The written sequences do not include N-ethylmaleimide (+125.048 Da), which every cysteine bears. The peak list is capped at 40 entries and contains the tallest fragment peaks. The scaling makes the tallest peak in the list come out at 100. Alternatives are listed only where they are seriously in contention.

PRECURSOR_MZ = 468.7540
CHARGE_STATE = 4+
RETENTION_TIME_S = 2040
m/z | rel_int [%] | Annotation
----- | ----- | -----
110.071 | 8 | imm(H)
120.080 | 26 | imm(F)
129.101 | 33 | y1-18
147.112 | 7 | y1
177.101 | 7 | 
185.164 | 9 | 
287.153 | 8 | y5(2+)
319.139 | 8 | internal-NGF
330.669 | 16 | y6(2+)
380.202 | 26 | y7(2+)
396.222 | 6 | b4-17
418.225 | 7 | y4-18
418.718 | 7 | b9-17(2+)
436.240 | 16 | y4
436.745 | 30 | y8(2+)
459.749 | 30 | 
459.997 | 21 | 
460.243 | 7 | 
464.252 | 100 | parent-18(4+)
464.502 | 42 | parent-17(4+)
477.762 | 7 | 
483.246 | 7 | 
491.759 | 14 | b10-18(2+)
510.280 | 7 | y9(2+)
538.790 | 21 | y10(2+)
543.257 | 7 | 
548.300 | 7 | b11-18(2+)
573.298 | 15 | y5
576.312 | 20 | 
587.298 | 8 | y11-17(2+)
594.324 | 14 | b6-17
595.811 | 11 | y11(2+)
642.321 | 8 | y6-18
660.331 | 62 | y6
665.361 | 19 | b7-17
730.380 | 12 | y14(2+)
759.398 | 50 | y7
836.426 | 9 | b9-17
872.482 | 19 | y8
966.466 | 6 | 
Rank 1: QGVKPTANGFIVSHTSTK
Confidence in the match: secure
Could also be: none close
Mods: none | Explained intensity: 84% | Backbone bonds with an ion: 10 of 17 | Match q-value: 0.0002 | From protein: Pentafunctional AROM polypeptide (FGENESH: predicted gene_5.443, A0A0K3CEP5) | Location: 1057-1074 | Neutral mass: 1870.987 Da | Order not fixed by the main ion series: Q1-K4, P5-A7, T15-T17

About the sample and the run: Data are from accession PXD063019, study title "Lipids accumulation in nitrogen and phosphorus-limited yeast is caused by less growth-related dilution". The study covers Yarrowia lipolytica and Rhodotorula toruloides. Sample conditions: strain: IFO0880; material: cells; method: label-free data-dependent acquisition, Orbitrap Fusion Lumos. Digestion: trypsin. The peptide ions were fragmented by HCD.